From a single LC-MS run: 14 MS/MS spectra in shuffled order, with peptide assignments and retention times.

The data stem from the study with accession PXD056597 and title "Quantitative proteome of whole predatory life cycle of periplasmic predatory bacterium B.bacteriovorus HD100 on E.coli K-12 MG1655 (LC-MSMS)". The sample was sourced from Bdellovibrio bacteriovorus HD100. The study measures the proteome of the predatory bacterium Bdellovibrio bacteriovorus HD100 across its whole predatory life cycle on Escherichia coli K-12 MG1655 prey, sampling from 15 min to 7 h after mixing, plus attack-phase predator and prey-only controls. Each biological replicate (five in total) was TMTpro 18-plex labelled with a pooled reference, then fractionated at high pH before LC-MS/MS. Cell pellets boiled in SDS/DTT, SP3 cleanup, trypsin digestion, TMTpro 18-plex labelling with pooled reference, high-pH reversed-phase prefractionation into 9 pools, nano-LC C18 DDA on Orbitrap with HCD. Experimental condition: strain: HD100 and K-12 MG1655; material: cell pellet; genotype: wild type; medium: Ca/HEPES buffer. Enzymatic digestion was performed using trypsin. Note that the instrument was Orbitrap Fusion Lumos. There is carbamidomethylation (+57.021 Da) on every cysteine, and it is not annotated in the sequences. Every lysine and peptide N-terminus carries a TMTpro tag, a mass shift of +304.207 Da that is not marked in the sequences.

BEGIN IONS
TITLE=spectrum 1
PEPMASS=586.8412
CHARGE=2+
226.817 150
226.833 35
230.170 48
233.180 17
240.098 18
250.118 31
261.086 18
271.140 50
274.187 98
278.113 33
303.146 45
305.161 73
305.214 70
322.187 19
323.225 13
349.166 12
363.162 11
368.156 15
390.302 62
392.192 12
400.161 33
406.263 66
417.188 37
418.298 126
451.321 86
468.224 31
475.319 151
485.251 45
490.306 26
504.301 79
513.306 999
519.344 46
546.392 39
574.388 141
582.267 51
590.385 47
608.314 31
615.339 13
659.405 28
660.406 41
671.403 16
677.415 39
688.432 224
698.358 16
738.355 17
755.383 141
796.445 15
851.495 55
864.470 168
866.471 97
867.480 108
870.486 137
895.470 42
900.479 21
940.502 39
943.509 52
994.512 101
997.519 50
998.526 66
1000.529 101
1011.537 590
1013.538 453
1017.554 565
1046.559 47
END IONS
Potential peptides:
#1 IGVNYRF, 0.90
#2 LGVNYRF, 0.05
The I/L forms fit the peaks equally well.
Assignments (first sequence):
* 688.432 = b4
* 475.319 = b2
* 574.388 = b3
* 755.383 = y6
* 418.298 = b1
* 504.301 = b6++
* 305.161 = y2-NH3
* 305.214 = whole tag
* 390.302 = a1
* 851.495 = b5
* 582.267 = y4-NH3
* 271.140 = int. GVN
* 485.251 = y3
* 546.392 = a3
* 468.224 = y3-NH3
* 322.187 = y2
* 738.355 = y6-NH3
* 671.403 = b4-NH3
* 698.358 = y5
Recorded at 67.7 min

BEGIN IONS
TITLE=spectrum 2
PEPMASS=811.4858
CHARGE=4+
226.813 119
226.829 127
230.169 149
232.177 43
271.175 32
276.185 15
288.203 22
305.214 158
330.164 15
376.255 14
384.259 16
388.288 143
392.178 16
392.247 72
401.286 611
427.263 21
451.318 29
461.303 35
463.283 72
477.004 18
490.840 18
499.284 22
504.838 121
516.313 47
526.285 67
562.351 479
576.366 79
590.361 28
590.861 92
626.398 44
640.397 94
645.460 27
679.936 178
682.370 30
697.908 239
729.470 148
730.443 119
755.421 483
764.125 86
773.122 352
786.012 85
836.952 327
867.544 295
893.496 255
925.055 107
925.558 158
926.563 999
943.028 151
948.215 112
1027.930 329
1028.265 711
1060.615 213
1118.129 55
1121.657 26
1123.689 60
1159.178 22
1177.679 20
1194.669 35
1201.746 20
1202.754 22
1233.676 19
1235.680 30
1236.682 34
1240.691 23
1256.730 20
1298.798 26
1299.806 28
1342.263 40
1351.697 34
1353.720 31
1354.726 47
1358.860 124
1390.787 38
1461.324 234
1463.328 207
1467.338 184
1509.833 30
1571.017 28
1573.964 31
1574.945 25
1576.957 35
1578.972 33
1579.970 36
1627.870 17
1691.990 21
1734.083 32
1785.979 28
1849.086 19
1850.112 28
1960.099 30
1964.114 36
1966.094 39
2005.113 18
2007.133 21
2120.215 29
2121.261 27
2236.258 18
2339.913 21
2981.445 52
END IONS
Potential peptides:
#1 SALKDGVDDYIVKPVTLDLLR, 0.99
Assignments:
* 926.563 = y8
* 401.286 = y3
* 755.421 = b9++
* 562.351 = b5++
* 773.122 = b13+++
* 836.952 = b10++
* 867.544 = y12++
* 893.496 = b11++
* 697.908 = b8++
* 1060.615 = y16++
* 679.936 = y9++
* 305.214 = whole tag
* 925.558 = y13++ iso1
* 943.028 = b12++
* 729.470 = y10++
* 1358.860 = y9
* 504.838 = b4++
* 730.443 = y6
* 948.215 = b18+++
* 925.055 = y13++
* 640.397 = b7++
* 590.861 = b6++
* 786.012 = y11++
* 576.366 = b3
* 392.247 = b1
* 463.283 = b2
* 526.285 = int. PVTLD
* 1123.689 = b5
* 1118.129 = y17++
* 516.313 = y4
* 1734.083 = y12
* 271.175 = y2-NH3
* 1509.833 = b9
* 2120.215 = y16
* 1785.979 = b11
* 1571.017 = y11
* 645.460 = int. IVK
* 1159.178 = b13++
* 499.284 = y4-NH3
* 288.203 = y2
* 392.178 = int. DYI
* 384.259 = y3-NH3
* 330.164 = int. TLD
Recorded at 86.5 min

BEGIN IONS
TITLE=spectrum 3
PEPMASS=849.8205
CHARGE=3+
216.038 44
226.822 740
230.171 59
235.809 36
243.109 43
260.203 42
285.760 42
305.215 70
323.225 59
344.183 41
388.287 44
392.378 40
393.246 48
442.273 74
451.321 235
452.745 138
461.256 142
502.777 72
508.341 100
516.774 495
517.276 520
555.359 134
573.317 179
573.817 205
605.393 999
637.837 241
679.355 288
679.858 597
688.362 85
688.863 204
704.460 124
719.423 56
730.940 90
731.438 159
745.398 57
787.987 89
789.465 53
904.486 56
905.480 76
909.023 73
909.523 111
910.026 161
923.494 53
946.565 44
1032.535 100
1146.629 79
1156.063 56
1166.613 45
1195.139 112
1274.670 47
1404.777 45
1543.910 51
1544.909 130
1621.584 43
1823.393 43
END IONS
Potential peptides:
#1 HIYADQIETLLNQVPGK, 0.99
Assignments:
* 605.393 = y3
* 679.858 = b9-NH3++
* 517.276 = b6++ iso1
* 516.774 = b6++
* 679.355 = b9-H2O++
* 637.837 = b8++
* 451.321 = y1
* 573.817 = b7++ iso1
* 573.317 = b7++
* 452.745 = b5++
* 555.359 = b2
* 704.460 = y4
* 508.341 = y2
* 1032.535 = b6
* 688.362 = b9++
* 442.273 = b1
* 305.215 = whole tag
* 904.486 = b5
* 789.465 = b4
* 1274.670 = b8
* 946.565 = y6
* 243.109 = int. NQ
* 344.183 = int. IET
Recorded at 83.8 min

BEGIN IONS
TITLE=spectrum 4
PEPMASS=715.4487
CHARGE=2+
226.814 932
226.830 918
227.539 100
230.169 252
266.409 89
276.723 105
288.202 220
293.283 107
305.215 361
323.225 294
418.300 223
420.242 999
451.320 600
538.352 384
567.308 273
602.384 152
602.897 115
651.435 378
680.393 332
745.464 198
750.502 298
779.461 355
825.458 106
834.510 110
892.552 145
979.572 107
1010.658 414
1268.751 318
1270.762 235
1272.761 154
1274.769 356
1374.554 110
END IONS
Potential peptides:
#1 IDFVLSK, 0.98
Assignments:
* 451.320 = y1
* 538.352 = y2
* 651.435 = y3
* 305.215 = whole tag
* 779.461 = b4
* 680.393 = b3
* 750.502 = y4
* 418.300 = b1
* 892.552 = b5
* 979.572 = b6
Recorded at 77.7 min

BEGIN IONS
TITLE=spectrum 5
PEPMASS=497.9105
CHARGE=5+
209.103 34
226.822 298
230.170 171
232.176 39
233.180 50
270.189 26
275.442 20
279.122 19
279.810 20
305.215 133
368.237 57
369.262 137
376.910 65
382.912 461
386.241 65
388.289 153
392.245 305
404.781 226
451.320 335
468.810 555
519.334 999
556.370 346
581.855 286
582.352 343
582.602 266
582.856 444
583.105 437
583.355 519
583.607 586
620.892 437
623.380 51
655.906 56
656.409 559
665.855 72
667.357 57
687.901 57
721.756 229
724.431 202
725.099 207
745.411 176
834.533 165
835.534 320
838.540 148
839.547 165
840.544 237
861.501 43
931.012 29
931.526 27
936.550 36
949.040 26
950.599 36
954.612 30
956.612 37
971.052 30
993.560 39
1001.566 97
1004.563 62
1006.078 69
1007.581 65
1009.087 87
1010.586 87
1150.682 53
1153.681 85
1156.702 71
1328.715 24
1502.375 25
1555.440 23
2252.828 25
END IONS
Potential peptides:
#1 KAQTHAEDLKK, 0.99
Assignments:
* 519.334 = b4++
* 656.409 = y6++
* 468.810 = b3++
* 620.892 = y5++
* 556.370 = y4++
* 451.320 = y1
* 392.245 = b5+++
* 404.781 = b2++
* 745.411 = b8++
* 369.262 = b1++
* 305.215 = whole tag
* 1156.702 = b5-H2O
* 687.901 = b7++
* 623.380 = b6++
Recorded at 41.6 min

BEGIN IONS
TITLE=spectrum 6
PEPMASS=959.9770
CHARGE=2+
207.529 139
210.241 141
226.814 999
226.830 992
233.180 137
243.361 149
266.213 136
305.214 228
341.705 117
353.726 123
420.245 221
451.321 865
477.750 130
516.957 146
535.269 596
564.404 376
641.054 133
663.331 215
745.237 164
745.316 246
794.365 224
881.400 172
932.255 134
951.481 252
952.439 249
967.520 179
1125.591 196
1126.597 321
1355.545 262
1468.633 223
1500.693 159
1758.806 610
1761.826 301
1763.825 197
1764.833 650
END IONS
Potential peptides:
#1 DDQMSACNEIK, 0.99
Assignments:
* 451.321 = y1
* 535.269 = b2
* 564.404 = y2
* 1355.545 = b9
* 952.439 = b6
* 305.214 = whole tag
* 794.365 = b4
* 1468.633 = b10
* 420.245 = b1
* 663.331 = b3
* 1125.591 = y7
* 967.520 = y5
* 881.400 = b5
Recorded at 49.4 min

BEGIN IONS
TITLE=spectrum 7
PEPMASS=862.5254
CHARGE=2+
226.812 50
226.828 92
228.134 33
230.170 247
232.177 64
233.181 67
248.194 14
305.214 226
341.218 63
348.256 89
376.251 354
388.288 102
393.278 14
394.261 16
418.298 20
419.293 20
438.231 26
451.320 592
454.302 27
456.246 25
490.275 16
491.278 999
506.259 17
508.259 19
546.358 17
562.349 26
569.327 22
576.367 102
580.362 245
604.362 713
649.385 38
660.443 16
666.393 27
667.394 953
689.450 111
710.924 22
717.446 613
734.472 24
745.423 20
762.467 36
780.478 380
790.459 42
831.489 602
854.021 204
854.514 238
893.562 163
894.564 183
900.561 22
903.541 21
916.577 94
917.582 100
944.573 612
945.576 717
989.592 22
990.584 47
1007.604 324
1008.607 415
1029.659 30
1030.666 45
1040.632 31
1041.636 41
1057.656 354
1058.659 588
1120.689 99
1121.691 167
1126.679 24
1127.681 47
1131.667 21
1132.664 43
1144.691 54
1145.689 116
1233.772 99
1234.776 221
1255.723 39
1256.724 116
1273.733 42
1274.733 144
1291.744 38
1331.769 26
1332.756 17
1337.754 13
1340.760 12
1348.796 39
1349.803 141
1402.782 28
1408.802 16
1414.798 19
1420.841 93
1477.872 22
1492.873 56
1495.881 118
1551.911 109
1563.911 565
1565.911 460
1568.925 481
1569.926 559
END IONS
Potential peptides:
#1 ADLINLISEK, 0.99
Assignments:
* 491.278 = b2
* 667.394 = y3
* 945.576 = b6 iso1
* 604.362 = b3
* 717.446 = b4
* 944.573 = b6
* 831.489 = b5
* 451.320 = y1
* 780.478 = y4
* 1057.656 = b7
* 376.251 = b1
* 1007.604 = y6
* 580.362 = y2
* 305.214 = whole tag
* 894.564 = y5 iso1
* 893.562 = y5
* 689.450 = a4
* 576.367 = a3
* 917.582 = a6 iso1
* 1120.689 = y7
* 1233.772 = y8
* 916.577 = a6
* 348.256 = a1
* 341.218 = int. LIN
* 1144.691 = b8
* 990.584 = y6-NH3
* 1273.733 = b9
* 1041.636 = b7-NH3 iso1
* 1255.723 = b9-H2O
* 1348.796 = y9
* 649.385 = y3-H2O
* 762.467 = y4-H2O
* 228.134 = int. IN
* 1040.632 = b7-NH3
* 1029.659 = a7
* 454.302 = int. LINL
* 666.393 = y9-NH3++
* 562.349 = y2-H2O
* 1331.769 = y9-NH3
* 456.246 = int. DLIN
* 1126.679 = b8-H2O
* 989.592 = y6-H2O
Recorded at 85.7 min

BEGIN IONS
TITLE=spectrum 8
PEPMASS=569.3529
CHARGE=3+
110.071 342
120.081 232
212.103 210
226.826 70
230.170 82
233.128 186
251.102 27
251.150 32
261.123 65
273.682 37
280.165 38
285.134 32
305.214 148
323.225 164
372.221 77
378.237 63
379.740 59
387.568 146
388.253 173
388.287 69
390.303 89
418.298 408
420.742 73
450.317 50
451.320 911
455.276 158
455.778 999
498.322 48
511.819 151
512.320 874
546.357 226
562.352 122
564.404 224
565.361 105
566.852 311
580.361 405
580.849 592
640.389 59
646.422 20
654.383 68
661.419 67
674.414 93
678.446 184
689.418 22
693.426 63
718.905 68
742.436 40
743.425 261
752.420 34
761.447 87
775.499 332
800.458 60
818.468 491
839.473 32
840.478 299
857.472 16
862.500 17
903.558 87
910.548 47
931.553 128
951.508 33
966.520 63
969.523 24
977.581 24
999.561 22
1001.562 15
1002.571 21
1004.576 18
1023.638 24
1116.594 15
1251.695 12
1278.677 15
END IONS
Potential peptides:
#1 IQQSGIPNIK, 0.99
Assignments:
* 451.320 = y1
* 580.849 = y8++
* 818.468 = b5
* 418.298 = b1
* 775.499 = y4
* 546.357 = b2
* 564.404 = y2
* 212.103 = int. PN
* 678.446 = y3
* 388.253 = y4++
* 305.214 = whole tag
* 387.568 = y8+++
* 931.553 = b6
* 674.414 = b3
* 390.303 = a1
* 903.558 = a6
* 761.447 = b4
* 661.419 = y3-NH3
* 800.458 = b5-H2O
* 379.740 = y4-NH3++
* 646.422 = a3
Recorded at 63.9 min

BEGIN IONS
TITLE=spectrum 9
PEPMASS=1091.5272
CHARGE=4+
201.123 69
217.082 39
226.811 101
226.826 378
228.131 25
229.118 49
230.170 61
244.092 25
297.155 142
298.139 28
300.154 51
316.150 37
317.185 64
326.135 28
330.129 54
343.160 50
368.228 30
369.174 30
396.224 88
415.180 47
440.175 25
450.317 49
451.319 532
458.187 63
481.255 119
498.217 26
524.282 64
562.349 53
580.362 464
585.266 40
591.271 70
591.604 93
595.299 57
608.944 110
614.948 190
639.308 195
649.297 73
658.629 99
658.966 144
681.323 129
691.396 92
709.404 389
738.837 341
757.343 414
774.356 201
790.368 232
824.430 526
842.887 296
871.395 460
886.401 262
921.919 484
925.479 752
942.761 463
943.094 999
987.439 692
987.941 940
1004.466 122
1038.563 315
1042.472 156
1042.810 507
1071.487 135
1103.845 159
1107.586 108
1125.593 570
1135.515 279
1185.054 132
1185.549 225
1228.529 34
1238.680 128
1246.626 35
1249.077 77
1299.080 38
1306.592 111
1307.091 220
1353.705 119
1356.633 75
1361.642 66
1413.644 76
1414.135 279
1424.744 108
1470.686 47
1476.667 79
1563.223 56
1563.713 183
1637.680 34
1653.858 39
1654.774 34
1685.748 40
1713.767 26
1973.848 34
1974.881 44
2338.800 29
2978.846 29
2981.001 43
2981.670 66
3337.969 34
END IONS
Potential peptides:
#1 GRDEAQPMGDDAHSAMPAQVQDVDLADISLTDEEK, 0.99
Assignments:
* 943.094 = b24+++ iso1
* 987.941 = b16++ iso1
* 925.479 = y5
* 987.439 = b16++
* 1125.593 = y7
* 451.319 = y1
* 824.430 = y4
* 1042.810 = b27+++ iso1
* 921.919 = b15++
* 580.362 = y2
* 942.761 = b24+++
* 871.395 = b22+++
* 757.343 = b19+++
* 709.404 = y3
* 738.837 = b11++
* 1038.563 = y6
* 842.887 = b13++
* 1135.515 = b19++
* 886.401 = b14++
* 790.368 = b20+++
* 1185.549 = b20++ iso1
* 1307.091 = b22++ iso1
* 774.356 = b12++
* 639.308 = int. PAQVQD
* 614.948 = b15+++
* 1563.713 = b27++ iso1
* 1042.472 = b27+++
* 658.966 = b16+++ iso1
* 297.155 = int. AQP
* 1071.487 = b18++
* 1185.054 = b20++
* 681.323 = b10++
* 1238.680 = y8
* 1353.705 = y9
* 481.255 = b6++
* 1306.592 = b22++
* 1424.744 = y10
* 1107.586 = y7-H2O
* 658.629 = b16+++
* 591.604 = b14+++ iso1
* 691.396 = y3-H2O
* 396.224 = int. PAQV
* 1476.667 = b11
* 1249.077 = b21++
* 1413.644 = b24++
* 591.271 = b14+++
* 201.123 = int. IS
* 1361.642 = b10
* 524.282 = int. PAQVQ
* 317.185 = b3++
* 458.187 = int. QDVD
* 595.299 = b8++
* 1563.223 = b27++
* 330.129 = int. DVD
* 562.349 = y2-H2O
* 300.154 = int. DLA
* 343.160 = int. VQD
* 229.118 = int. DL
* 415.180 = int. DLAD
* 217.082 = int. TD
* 316.150 = int. DIS
* 1246.626 = b9
* 298.139 = int. DIS-H2O
* 244.092 = int. QD
Recorded at 74.2 min

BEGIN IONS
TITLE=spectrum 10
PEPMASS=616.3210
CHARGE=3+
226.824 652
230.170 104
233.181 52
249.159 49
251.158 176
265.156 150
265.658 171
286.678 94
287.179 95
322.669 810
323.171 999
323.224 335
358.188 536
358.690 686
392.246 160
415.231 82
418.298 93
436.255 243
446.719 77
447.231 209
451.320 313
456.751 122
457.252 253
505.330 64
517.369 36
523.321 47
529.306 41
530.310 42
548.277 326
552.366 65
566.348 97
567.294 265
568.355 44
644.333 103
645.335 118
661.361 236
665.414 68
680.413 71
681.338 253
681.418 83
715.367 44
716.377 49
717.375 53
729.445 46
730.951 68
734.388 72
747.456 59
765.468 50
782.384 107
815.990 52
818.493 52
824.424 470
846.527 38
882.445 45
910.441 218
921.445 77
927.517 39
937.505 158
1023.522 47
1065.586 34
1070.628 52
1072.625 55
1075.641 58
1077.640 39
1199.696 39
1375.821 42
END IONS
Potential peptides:
#1 MMNTQIYITGTNR, 0.99
Assignments:
* 322.669 = y6-NH3++
* 824.424 = y7
* 548.277 = y5
* 567.294 = b2
* 681.338 = b3
* 436.255 = b1
* 661.361 = y6
* 910.441 = b5
* 447.231 = y4
* 937.505 = y8
* 782.384 = b4
* 644.333 = y6-NH3
* 1023.522 = b6
* 882.445 = a5
Recorded at 65.8 min

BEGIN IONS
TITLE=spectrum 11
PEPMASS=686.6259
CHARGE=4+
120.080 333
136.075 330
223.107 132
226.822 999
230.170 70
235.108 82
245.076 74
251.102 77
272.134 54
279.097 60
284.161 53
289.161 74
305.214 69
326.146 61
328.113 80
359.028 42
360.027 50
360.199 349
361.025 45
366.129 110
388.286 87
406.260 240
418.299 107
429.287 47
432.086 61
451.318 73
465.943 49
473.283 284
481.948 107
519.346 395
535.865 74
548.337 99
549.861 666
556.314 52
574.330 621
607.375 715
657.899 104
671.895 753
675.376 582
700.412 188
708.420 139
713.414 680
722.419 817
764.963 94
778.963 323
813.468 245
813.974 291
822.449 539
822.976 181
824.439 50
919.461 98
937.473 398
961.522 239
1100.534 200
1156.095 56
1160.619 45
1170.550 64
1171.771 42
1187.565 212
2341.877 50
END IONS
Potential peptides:
#1 TIFKDETLSYDFTTLANR, 0.99
Assignments:
* 722.419 = b7++
* 671.895 = b6++
* 607.375 = b5++
* 713.414 = b7-H2O++
* 549.861 = b4++
* 574.330 = y5
* 675.376 = y6
* 822.449 = y7
* 937.473 = y8
* 519.346 = b2
* 360.199 = y3
* 120.080 = imm(F)
* 136.075 = imm(Y)
* 778.963 = b8++
* 813.974 = b9-H2O++ iso1
* 473.283 = y4
* 813.468 = b9-H2O++
* 406.260 = b1
* 961.522 = b11++
* 1187.565 = y10
* 1100.534 = y9
* 223.107 = int. SY-CO
* 366.129 = int. SYD
* 548.337 = int. KD
* 919.461 = y8-H2O
* 251.102 = int. SY
* 245.076 = int. DE
* 289.161 = y2
* 305.214 = whole tag
* 1170.550 = y10-NH3
* 279.097 = int. YD
* 272.134 = y2-NH3
* 556.314 = y5-H2O
* 1160.619 = y17-H2O++
Recorded at 83.4 min

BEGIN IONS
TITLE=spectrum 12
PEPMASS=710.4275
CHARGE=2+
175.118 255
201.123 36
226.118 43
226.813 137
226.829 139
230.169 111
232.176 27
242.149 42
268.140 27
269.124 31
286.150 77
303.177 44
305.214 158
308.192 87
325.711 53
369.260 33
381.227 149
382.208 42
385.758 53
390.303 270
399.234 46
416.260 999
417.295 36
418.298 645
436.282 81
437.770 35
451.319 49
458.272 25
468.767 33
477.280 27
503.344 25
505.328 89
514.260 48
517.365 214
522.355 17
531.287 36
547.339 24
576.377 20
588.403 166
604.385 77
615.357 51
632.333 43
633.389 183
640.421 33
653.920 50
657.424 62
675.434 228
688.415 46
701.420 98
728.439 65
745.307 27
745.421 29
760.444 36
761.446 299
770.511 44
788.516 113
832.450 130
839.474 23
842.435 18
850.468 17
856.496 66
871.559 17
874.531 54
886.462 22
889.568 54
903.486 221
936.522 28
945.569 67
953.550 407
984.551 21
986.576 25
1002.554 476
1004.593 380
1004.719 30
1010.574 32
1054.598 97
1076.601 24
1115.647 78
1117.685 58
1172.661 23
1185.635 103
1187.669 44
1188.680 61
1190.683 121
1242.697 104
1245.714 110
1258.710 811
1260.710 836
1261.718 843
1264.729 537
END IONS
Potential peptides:
#1 IVASLTDLQR, 0.99
Assignments:
* 416.260 = y3
* 418.298 = b1
* 1002.554 = y9
* 1004.593 = b7
* 390.303 = a1
* 175.118 = y1
* 675.434 = b4
* 903.486 = y8
* 517.365 = b2
* 588.403 = b3
* 305.214 = whole tag
* 832.450 = y7
* 788.516 = b5
* 701.420 = parent-H2O++
* 286.150 = y2-NH3
* 657.424 = b4-H2O
* 1117.685 = b8
* 889.568 = b6
* 514.260 = y4-NH3
* 399.234 = y3-NH3
* 303.177 = y2
* 770.511 = b5-H2O
* 632.333 = y5
* 242.149 = int. LQ
* 531.287 = y4
* 201.123 = int. SL
* 745.421 = y6
* 986.576 = b7-H2O
* 886.462 = y8-NH3
* 984.551 = y9-H2O
* 871.559 = b6-H2O
Further peaks fit a co-eluting peptide: LSQQLAMTPQLQQAIR, charge 3, m/z 710.74; its peaks: b2 505.328, y5 615.357, b3 633.389, y6 728.439, b4 761.446, y7 856.496, b5 874.531, b6 945.569, y8 953.550, y9 1054.598, b7 1076.601, y10 1185.635
Recorded at 75.1 min

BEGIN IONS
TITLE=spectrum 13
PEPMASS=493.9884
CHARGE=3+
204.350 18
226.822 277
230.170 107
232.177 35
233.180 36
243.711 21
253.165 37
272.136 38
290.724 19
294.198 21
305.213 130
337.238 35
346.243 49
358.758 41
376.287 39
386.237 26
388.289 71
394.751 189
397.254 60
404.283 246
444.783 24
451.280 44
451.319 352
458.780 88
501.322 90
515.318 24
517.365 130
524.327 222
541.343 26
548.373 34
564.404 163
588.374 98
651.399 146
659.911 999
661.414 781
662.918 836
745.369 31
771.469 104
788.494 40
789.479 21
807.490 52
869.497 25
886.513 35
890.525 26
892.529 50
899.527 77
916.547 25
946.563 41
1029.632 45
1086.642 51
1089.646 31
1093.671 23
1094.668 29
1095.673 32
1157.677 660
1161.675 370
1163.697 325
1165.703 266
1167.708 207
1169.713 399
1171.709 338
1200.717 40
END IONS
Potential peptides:
#1 VLRDQLK, 0.99
Assignments:
* 451.319 = y1
* 404.283 = b1
* 394.751 = b4++
* 564.404 = y2
* 517.365 = b2
* 305.213 = whole tag
* 771.469 = b4-NH3
* 458.780 = b5++
* 899.527 = b5-NH3
* 807.490 = y4
* 1029.632 = b6
* 946.563 = y5-NH3
* 788.494 = b4
* 376.287 = a1
* 337.238 = b3++
* 386.237 = b4-NH3++
* 916.547 = b5
* 515.318 = b6++
* 789.479 = y4-H2O
Recorded at 52.8 min

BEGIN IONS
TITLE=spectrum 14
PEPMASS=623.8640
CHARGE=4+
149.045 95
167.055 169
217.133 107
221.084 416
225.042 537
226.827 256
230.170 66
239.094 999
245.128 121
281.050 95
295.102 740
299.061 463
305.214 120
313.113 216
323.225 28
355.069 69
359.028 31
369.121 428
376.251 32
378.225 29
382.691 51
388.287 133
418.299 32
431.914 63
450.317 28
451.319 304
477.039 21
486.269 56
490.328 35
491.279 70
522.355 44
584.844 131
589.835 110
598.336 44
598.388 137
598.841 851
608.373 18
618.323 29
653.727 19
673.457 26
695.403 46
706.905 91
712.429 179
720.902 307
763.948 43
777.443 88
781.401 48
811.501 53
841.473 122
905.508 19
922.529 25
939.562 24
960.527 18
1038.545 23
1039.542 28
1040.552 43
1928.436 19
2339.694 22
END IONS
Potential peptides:
#1 ADSEGKPFIQVNFK, 0.99
Assignments:
* 598.841 = b6++
* 720.902 = b8++
* 451.319 = y1
* 712.429 = y3
* 598.388 = y2
* 841.473 = b10++
* 305.214 = whole tag
* 589.835 = b6-H2O++
* 777.443 = b9++
* 491.279 = b2
* 486.269 = int. PFIQ
* 811.501 = y4
* 695.403 = y3-NH3
* 376.251 = b1
* 922.529 = y5-NH3
* 939.562 = y5
Recorded at 74.0 min